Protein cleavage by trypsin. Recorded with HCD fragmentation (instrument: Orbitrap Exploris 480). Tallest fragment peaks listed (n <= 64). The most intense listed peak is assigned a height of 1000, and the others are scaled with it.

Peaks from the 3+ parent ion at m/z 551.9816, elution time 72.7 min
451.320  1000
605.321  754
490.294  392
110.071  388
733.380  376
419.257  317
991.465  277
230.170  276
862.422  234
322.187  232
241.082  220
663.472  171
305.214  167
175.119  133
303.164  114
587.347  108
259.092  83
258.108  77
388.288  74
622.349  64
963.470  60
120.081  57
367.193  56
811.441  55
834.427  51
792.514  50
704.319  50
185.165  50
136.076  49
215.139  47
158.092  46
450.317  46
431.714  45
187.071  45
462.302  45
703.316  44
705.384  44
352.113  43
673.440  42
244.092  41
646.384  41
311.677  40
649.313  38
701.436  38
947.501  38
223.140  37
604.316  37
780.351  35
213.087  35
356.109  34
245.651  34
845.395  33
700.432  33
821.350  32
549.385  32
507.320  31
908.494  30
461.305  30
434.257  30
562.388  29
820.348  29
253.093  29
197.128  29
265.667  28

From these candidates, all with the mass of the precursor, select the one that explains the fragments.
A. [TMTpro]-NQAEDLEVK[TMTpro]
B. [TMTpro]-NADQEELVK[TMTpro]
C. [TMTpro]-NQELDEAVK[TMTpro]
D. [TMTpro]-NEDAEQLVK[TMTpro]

B, peptide [TMTpro]-NADQEELVK[TMTpro].

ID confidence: 0.99
Fragment assignments: y1 = 451.32, b3 = 605.32, b2 = 490.29, b4 = 733.38, b1 = 419.26, b6 = 991.47, b5 = 862.42, internal-EE-H2O = 241.08, y3 = 663.47, cleaved tag = 305.21, internal-EE = 259.09, internal-QE = 258.11, a6 = 963.47, a5 = 834.43, y4 = 792.51, internal-AD = 187.07, a2 = 462.30, a4 = 705.38, internal-DQ = 244.09, b5-NH3 = 845.40